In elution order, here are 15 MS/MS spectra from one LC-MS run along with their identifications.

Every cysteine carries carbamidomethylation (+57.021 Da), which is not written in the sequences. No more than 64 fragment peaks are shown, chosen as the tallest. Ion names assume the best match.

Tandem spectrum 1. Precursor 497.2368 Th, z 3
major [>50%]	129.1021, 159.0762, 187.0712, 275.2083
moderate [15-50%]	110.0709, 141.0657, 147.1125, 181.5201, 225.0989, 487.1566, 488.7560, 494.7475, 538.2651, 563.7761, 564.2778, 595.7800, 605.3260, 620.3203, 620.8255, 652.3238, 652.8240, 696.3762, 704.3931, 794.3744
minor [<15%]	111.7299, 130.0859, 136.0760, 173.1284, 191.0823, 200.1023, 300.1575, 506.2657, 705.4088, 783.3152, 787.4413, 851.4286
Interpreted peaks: imm H at 110.0709 | y1-H2O at 129.1021 | y1-NH3 at 130.0859 | y1 at 147.1125 | a2 at 159.0762 | b2 at 187.0712 | int SH at 225.0989 | y2 at 275.2083 | b3 at 300.1575 | y9^2+ at 494.7475 | y10-CH4SO^2+ at 506.2657 | y10^2+ at 538.2651 | y11-CH4SO^2+ at 563.7761 | y11-CH4SO^2+ 13C at 564.2778 | y11^2+ at 595.7800 | y6 at 605.3260 | y12-CH4SO^2+ at 620.3203 | y12-CH4SO^2+ 13C at 620.8255 | y12^2+ at 652.3238 | y12^2+ 13C at 652.8240 | y7 at 704.3931 | y8 at 851.4286
Match: DALDSHM[Oxidation]VGGTDKK (99%)
Backbone bonds with an ion: 9 of 13

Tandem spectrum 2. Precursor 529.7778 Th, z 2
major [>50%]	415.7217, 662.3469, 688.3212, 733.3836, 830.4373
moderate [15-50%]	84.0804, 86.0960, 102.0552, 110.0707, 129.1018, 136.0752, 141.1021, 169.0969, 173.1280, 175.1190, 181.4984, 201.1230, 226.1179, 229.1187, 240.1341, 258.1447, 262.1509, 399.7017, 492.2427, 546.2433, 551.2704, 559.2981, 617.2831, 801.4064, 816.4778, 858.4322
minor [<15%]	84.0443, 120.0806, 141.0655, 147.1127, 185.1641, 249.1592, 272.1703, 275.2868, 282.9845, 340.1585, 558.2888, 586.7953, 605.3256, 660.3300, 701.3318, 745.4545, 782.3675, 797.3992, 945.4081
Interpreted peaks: imm E-H2O at 84.0443 | imm L/I at 86.0960 | imm E at 102.0552 | y1 at 175.1190 | a2 at 201.1230 | int PAG at 226.1179 | b2 at 229.1187 | y2 at 262.1509 | y8^2+ at 415.7217 | y4 at 492.2427 | y5 at 605.3256 | y6 at 662.3469 | y7 at 733.3836 | b8 at 797.3992 | y8 at 830.4373
Match: VEPAGLTESR (99%)
Backbone bonds with an ion: 7 of 9

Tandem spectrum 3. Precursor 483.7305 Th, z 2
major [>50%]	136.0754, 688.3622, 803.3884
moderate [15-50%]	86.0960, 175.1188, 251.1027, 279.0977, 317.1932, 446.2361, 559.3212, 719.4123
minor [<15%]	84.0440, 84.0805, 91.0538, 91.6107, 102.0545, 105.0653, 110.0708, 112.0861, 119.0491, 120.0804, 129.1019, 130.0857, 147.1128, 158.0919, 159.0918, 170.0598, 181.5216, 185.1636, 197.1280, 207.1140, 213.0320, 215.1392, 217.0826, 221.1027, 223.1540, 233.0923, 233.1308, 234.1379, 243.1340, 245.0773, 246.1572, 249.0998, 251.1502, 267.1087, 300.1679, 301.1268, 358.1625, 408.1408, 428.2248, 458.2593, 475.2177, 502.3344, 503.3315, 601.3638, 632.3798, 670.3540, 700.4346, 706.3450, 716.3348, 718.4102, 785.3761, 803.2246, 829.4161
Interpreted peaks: imm E-H2O at 84.0440 | imm L/I at 86.0960 | imm E at 102.0545 | imm R-NH3 at 112.0861 | imm Y at 136.0754 | y1-NH3 at 158.0919 | y1 at 175.1188 | int EL-CO at 215.1392 | int DE-CO at 217.0826 | int EL at 243.1340 | int DE at 245.0773 | y2 at 246.1572 | a2 at 251.1027 | b2 at 279.0977 | y3-NH3 at 300.1679 | y3 at 317.1932 | int DEL at 358.1625 | b3 at 408.1408 | y4-H2O at 428.2248 | y4 at 446.2361 | prec-NH3^2+ at 475.2177 | y5 at 559.3212 | y6-H2O at 670.3540 | y6 at 688.3622 | y7-H2O at 785.3761 | y7 at 803.3884
Match: YDELEAAR (99%)
Backbone bonds with an ion: 7 of 7

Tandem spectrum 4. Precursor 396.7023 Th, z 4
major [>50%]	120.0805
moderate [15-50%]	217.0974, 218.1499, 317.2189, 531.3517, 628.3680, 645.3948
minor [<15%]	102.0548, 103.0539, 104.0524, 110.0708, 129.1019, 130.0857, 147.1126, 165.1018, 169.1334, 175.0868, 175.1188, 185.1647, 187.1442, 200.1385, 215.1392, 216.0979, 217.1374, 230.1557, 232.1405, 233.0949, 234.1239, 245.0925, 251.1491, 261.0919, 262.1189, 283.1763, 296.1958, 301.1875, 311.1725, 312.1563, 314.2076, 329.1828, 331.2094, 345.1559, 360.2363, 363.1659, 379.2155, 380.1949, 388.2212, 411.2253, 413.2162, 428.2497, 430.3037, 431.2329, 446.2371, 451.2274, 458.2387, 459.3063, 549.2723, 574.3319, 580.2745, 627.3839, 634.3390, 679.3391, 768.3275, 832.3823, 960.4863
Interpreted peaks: imm E at 102.0548 | imm M at 104.0524 | imm H at 110.0708 | y1-H2O at 129.1019 | y1-NH3 at 130.0857 | y1 at 147.1126 | a2 at 217.1374 | y4^2+ at 230.1557 | y3 at 360.2363 | y4 at 459.3063 | y10^2+ at 549.2723 | y5 at 574.3319 | y9 at 960.4863
Match: LMELHGEAEDVGRK (90%)
Backbone bonds with an ion: 6 of 13

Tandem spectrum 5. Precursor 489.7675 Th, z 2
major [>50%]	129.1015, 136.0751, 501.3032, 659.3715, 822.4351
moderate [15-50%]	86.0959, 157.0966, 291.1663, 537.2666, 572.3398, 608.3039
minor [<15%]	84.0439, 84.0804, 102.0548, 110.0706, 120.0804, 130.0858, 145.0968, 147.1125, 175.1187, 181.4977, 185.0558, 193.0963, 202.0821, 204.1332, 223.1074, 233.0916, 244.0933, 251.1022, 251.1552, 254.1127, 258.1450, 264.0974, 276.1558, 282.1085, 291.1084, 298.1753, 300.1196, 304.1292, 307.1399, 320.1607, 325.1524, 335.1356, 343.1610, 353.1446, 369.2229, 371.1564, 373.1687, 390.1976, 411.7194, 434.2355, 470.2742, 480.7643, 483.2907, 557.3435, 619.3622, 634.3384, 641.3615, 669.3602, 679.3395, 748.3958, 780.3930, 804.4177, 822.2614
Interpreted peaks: imm K-NH3 at 84.0804 | imm L/I at 86.0959 | a2 at 129.1015 | y1-NH3 at 130.0858 | imm Y at 136.0751 | y1 at 147.1125 | b2 at 157.0966 | y2 at 204.1332 | int YS-CO at 223.1074 | int YS-H2O at 233.0916 | int YS at 251.1022 | y5^2+ at 251.1552 | int LSG at 258.1450 | y3 at 291.1663 | int PLS at 298.1753 | b3 at 320.1607 | y8^2+ at 411.7194 | prec-H2O^2+ at 480.7643 | y5-H2O at 483.2907 | y5 at 501.3032 | y6 at 572.3398 | y7-H2O at 641.3615 | y7 at 659.3715 | y8-H2O at 804.4177 | y8 at 822.4351
Match: GVYSAPLSGK (99%)
Backbone bonds with an ion: 7 of 9

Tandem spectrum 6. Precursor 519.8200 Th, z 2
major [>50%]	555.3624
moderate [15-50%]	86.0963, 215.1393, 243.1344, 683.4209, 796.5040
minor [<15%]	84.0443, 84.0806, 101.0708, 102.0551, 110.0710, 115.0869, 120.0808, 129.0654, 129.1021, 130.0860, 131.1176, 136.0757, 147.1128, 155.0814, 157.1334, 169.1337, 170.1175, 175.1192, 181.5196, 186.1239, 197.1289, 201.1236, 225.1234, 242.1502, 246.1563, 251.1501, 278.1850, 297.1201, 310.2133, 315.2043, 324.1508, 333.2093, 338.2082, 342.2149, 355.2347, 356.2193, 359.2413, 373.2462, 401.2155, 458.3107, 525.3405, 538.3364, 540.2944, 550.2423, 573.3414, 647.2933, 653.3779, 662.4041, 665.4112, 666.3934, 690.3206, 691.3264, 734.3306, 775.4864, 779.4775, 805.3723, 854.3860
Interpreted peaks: imm E-H2O at 84.0443 | imm L/I at 86.0963 | imm Q at 101.0708 | a1 at 102.0551 | int PV-CO at 169.1337 | y1 at 175.1192 | int PV at 197.1289 | a2 at 215.1393 | b2-H2O at 225.1234 | int LQ at 242.1502 | b2 at 243.1344 | y2 at 246.1563 | y5^2+ at 278.1850 | int PVL at 310.2133 | b3-H2O at 338.2082 | y6^2+ at 342.2149 | int ILQ at 355.2347 | b3 at 356.2193 | y3 at 359.2413 | y4 at 458.3107 | y5-NH3 at 538.3364 | y5 at 555.3624 | y6-NH3 at 666.3934 | y6 at 683.4209 | y7-NH3 at 779.4775 | y7 at 796.5040
Match: EILQPVLAR (99%)
Backbone bonds with an ion: 7 of 8

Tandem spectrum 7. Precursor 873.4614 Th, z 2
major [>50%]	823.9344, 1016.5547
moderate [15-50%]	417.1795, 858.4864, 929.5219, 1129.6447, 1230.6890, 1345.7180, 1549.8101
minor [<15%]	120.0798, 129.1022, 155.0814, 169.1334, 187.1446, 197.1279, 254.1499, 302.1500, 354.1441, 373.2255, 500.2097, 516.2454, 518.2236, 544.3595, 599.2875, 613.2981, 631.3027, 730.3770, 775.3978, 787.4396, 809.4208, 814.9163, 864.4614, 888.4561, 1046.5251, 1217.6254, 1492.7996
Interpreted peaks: imm F at 120.0798 | y1-H2O at 129.1022 | int PG at 155.0814 | a2 at 169.1334 | b2 at 197.1279 | b3 at 254.1499 | int PGF at 302.1500 | int PGFD at 417.1795 | b5 at 516.2454 | y4 at 544.3595 | b6-H2O at 599.2875 | b7 at 730.3770 | y14^2+ at 775.3978 | y6 at 787.4396 | y15-H2O^2+ at 814.9163 | y15^2+ at 823.9344 | y7 at 858.4864 | prec-H2O^2+ at 864.4614 | b9 at 888.4561 | y8 at 929.5219 | y9 at 1016.5547 | y10 at 1129.6447 | y11 at 1230.6890 | y12 at 1345.7180 | y13 at 1492.7996 | y14 at 1549.8101
Match: VPGFDTISAANEQLRK (99%)
Backbone bonds with an ion: 11 of 15

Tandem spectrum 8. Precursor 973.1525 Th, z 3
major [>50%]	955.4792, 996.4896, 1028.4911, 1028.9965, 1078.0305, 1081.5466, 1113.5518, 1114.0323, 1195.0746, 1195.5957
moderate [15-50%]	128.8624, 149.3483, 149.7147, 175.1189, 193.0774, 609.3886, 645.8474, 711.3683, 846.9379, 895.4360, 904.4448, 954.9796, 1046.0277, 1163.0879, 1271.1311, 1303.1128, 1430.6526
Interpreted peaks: y1 at 175.1189 | y11^2+ at 645.8474 | y15^2+ at 846.9379 | y16-H2O^2+ at 895.4360 | y16^2+ at 904.4448 | y17^2+ at 954.9796 | y17^2+ 13C at 955.4792 | y18-CH4SO^2+ at 996.4896 | y18^2+ at 1028.4911 | y18^2+ 13C at 1028.9965 | y19-CH4SO^2+ at 1046.0277 | y19^2+ at 1078.0305 | y20-CH4SO^2+ at 1081.5466 | y20^2+ at 1113.5518 | y21^2+ at 1195.0746
Match: VTLSQYAVM[Oxidation]TDTVSDQSGTRPVQVYR (90%)
Backbone bonds with an ion: 9 of 25

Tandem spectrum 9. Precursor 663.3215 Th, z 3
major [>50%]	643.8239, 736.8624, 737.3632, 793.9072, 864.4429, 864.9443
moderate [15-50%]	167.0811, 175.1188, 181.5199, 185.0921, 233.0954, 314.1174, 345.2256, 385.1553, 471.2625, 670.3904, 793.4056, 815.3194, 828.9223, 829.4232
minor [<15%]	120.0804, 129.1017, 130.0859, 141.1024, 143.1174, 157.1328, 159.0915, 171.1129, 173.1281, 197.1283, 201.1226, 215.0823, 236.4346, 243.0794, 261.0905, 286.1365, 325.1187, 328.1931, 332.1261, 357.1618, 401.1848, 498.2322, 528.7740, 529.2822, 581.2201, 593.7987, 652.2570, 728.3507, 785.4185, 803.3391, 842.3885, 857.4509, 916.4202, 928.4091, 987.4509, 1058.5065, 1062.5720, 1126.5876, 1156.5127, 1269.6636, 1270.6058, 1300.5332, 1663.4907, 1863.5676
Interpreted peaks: int GL-CO at 143.1174 | imm W at 159.0915 | int GL at 171.1129 | y1 at 175.1188 | int PV at 197.1283 | a2 at 233.0954 | b2-H2O at 243.0794 | b2 at 261.0905 | b3-H2O at 314.1174 | b3 at 332.1261 | y3 at 345.2256 | b4-H2O at 385.1553 | y8^2+ at 471.2625 | y9^2+ at 528.7740 | y11^2+ at 643.8239 | y6 at 670.3904 | y12-NH3^2+ at 728.3507 | y12^2+ at 736.8624 | y12^2+ 13C at 737.3632 | y7 at 785.4185 | y13^2+ at 793.4056 | y13^2+ 13C at 793.9072 | y14^2+ at 828.9223 | y14^2+ 13C at 829.4232 | y15^2+ at 864.4429 | y15^2+ 13C at 864.9443
Match: EMAALWTEDRDPVEGLR (99%)
Backbone bonds with an ion: 11 of 16

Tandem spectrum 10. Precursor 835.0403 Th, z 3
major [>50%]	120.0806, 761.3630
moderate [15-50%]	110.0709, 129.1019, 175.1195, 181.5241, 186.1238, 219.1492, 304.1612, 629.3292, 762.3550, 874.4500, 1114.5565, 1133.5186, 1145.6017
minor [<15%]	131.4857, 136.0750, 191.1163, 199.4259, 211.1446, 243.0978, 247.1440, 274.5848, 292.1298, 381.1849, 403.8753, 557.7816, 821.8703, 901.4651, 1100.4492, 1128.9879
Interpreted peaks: imm H at 110.0709 | imm F at 120.0806 | imm Y at 136.0750 | y1 at 175.1195 | int IP at 211.1446 | a2 at 219.1492 | b2 at 247.1440 | b3 at 304.1612 | y6^2+ at 381.1849 | y6 at 761.3630 | y15^2+ at 821.8703 | y7 at 874.4500 | y20^2+ at 1128.9879 | y10 at 1133.5186
Match: VFGCSYFHDGSLSGDIPTEQMR (90%)
Backbone bonds with an ion: 7 of 21

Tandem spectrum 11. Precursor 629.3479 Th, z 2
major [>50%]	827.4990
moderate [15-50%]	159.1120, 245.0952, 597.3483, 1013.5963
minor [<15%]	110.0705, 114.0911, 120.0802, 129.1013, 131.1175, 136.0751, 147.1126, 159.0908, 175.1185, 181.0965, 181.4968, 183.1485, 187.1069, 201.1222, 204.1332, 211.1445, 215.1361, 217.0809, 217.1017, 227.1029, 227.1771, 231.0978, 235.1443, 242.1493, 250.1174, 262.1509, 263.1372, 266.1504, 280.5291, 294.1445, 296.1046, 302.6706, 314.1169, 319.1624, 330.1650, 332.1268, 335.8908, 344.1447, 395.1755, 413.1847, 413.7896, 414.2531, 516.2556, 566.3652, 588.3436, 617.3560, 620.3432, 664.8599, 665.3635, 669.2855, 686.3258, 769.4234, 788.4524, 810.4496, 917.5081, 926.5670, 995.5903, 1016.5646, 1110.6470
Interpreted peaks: int SV-CO at 159.1120 | y1 at 175.1185 | b2-CH4SO at 181.0965 | int PL-CO at 183.1485 | int SV at 187.1069 | int LS at 201.1222 | int PL at 211.1445 | a2 at 217.1017 | int LL at 227.1771 | b2 at 245.0952 | b3-H2O at 314.1169 | b3 at 332.1268 | b4-H2O at 413.1847 | y7^2+ at 414.2531 | prec-CH4SO^2+ at 597.3483 | y5 at 617.3560 | prec-H2O^2+ at 620.3432 | y7 at 827.4990 | y8 at 926.5670 | y9-H2O at 995.5903 | y9 at 1013.5963 | y10 at 1110.6470
Match: M[Oxidation]PSVPLSLLER (99%)
Backbone bonds with an ion: 6 of 10

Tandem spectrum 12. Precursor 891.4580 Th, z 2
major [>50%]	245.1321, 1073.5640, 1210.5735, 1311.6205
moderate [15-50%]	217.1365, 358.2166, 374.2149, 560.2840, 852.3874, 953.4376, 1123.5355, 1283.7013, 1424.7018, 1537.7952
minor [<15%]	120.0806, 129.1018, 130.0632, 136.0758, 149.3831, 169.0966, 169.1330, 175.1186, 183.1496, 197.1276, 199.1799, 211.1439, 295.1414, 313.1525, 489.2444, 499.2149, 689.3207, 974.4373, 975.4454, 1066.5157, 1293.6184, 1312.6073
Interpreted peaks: imm Y at 136.0758 | y1 at 175.1186 | a2 at 217.1365 | b2 at 245.1321 | b3 at 358.2166 | y3 at 374.2149 | y4 at 489.2444 | y5 at 560.2840 | y6 at 689.3207 | y7 at 852.3874 | y8 at 953.4376 | y9 at 1066.5157 | y10 at 1123.5355 | y11 at 1210.5735 | y12-H2O at 1293.6184 | y12 at 1311.6205 | y13 at 1424.7018 | y14 at 1537.7952
Match: LMLITSGLTYEADAQR (99%)
Backbone bonds with an ion: 13 of 15

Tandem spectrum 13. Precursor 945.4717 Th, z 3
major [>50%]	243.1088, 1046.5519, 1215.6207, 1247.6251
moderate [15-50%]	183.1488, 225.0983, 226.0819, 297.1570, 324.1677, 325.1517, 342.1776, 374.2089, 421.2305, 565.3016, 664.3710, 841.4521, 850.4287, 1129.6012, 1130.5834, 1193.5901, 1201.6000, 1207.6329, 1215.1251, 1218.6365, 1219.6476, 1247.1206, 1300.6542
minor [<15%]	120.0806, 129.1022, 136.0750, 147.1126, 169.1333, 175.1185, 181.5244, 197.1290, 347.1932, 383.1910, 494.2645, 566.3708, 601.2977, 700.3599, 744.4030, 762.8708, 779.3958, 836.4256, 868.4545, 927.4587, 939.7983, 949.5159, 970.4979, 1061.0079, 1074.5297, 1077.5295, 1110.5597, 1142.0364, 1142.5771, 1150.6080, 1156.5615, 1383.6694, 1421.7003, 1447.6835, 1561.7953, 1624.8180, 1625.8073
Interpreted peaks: imm F at 120.0806 | y1-H2O at 129.1022 | imm Y at 136.0750 | y1 at 147.1126 | int VP-CO at 169.1333 | int VP at 197.1290 | b2-H2O at 225.0983 | b2-NH3 at 226.0819 | b2 at 243.1088 | b3-H2O at 324.1677 | b3-NH3 at 325.1517 | b3 at 342.1776 | y3 at 347.1932 | int PIY at 374.2089 | int PVAD at 383.1910 | y4 at 494.2645 | y5 at 565.3016 | y6 at 664.3710 | b14-H2O^2+ at 762.8708 | y7 at 779.3958 | y8 at 850.4287 | prec-NH3^3+ at 939.7983 | y9 at 949.5159 | y10 at 1046.5519 | b20-NH3^2+ at 1077.5295 | y21^2+ at 1142.0364 | y11 at 1193.5901 | y23-CH4SO^2+ at 1215.1251 | y23-CH4SO^2+ 13C at 1215.6207 | y23^2+ at 1247.1206 | y16 at 1624.8180
Match: QNVPIYVVCHGFGAVM[Oxidation]PVADVAFAEK (99%)
Backbone bonds with an ion: 14 of 25

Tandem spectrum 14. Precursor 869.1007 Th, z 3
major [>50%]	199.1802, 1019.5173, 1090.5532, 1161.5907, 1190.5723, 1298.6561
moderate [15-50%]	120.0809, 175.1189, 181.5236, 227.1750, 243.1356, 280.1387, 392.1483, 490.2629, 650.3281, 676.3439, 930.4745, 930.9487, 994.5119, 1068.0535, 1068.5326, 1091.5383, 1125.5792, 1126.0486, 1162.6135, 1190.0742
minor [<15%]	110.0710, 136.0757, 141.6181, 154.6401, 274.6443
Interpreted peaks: imm H at 110.0710 | imm F at 120.0809 | imm Y at 136.0757 | y1 at 175.1189 | a2 at 199.1802 | b2 at 227.1750 | int LE at 243.1356 | int HAA at 280.1387 | int EDF at 392.1483 | y4 at 490.2629 | y17^2+ at 930.4745 | y18^2+ at 994.5119 | y9 at 1019.5173 | y10 at 1090.5532 | y11 at 1161.5907 | y21^2+ at 1190.0742 | b10-H2O at 1190.5723 | y12 at 1298.6561
Match: LLEDFQYADLVHAAPVFADTVDR (90%)
Backbone bonds with an ion: 9 of 22

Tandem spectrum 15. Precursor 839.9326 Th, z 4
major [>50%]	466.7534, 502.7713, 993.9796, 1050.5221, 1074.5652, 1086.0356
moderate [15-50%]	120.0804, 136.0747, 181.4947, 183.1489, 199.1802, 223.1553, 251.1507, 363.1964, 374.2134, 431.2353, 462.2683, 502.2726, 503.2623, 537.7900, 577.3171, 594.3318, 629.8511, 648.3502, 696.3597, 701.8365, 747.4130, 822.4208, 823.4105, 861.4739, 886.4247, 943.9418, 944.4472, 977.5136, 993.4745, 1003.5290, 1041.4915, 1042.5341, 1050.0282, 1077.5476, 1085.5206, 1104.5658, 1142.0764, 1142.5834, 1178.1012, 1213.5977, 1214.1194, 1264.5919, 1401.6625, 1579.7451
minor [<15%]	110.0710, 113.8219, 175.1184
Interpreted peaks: imm H at 110.0710 | y1 at 175.1184 | a2 at 223.1553 | b2 at 251.1507 | y3 at 363.1964 | b8^2+ at 374.2134 | b9^2+ at 431.2353 | y4 at 462.2683 | b10^2+ at 466.7534 | b11^2+ at 502.2726 | b11^2+ 13C at 502.7713 | b12^2+ at 537.7900 | b6 at 577.3171 | b13^2+ at 594.3318 | b14^2+ at 629.8511 | b7 at 648.3502 | b8 at 747.4130 | b9 at 861.4739 | y15^2+ at 886.4247 | y16^2+ at 943.9418 | y16^2+ 13C at 944.4472 | y17^2+ at 993.4745 | y17^2+ 13C at 993.9796 | b11 at 1003.5290 | y18-NH3^2+ at 1041.4915 | y18^2+ at 1050.0282 | b12 at 1074.5652 | y19^2+ at 1085.5206 | y10 at 1104.5658 | y20^2+ at 1142.0764 | y20^2+ 13C at 1142.5834 | y11 at 1264.5919 | y12 at 1401.6625
Match: HLPSAAAVNAAALALVDELQHCQDTANLVSTR (99%)
Backbone bonds with an ion: 19 of 31

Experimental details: Organism: Toxoplasma gondii ME49. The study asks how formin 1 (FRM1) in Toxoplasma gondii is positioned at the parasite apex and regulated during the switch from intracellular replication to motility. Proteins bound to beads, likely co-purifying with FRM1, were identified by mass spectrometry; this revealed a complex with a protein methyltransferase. The sample: strain: ME49; extract: in-gel tryptic digest. The proteins underwent trypsin digestion. The instrument was Orbitrap Eclipse.